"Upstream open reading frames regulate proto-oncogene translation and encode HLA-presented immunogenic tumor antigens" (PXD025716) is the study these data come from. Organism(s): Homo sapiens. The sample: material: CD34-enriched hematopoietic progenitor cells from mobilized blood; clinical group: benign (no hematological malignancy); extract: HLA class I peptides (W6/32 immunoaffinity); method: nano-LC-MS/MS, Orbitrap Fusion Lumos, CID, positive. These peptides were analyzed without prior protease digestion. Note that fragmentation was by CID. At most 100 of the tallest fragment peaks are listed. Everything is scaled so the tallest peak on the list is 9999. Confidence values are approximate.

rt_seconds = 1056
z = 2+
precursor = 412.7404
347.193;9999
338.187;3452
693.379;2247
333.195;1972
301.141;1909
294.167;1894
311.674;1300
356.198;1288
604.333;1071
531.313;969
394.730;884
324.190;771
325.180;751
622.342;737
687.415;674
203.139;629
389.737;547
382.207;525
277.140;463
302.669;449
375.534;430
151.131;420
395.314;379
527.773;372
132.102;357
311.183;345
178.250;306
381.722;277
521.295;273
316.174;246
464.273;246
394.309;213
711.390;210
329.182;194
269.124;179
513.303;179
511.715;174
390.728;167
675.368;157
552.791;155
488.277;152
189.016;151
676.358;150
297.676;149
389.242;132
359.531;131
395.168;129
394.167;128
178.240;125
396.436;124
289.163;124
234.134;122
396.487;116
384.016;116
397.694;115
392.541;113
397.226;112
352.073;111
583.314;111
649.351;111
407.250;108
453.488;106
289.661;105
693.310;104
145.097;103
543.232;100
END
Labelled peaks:
132.102 → y(1)
203.139 → y(2)
277.140 → b(2)-NH3
294.167 → b(2)
302.669 → b(6)-H2O++
311.674 → b(6)++
329.182 → internal LGGT
338.187 → b(7)-H2O++
347.193 → b(7)++
389.242 → b(3)-H2O
407.250 → b(3)
464.273 → b(4)
513.303 → y(6)-H2O
521.295 → b(5)
531.313 → y(6)
604.333 → b(6)-H2O
622.342 → b(6)
675.368 → b(7)-H2O
676.358 → b(7)-NH3
687.415 → y(7)
693.379 → b(7)
Peptide matches:
- HRLGGTAL, 0.98
Modified residues: none
Precursor error: -0.2 ppm
Matched intensity: 63%
Cleavages seen: 7 of 7
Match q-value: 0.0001
Protein's organism: Homo sapiens
Precursor neutral mass: 823.466 Da
Residues the ladder does not order: none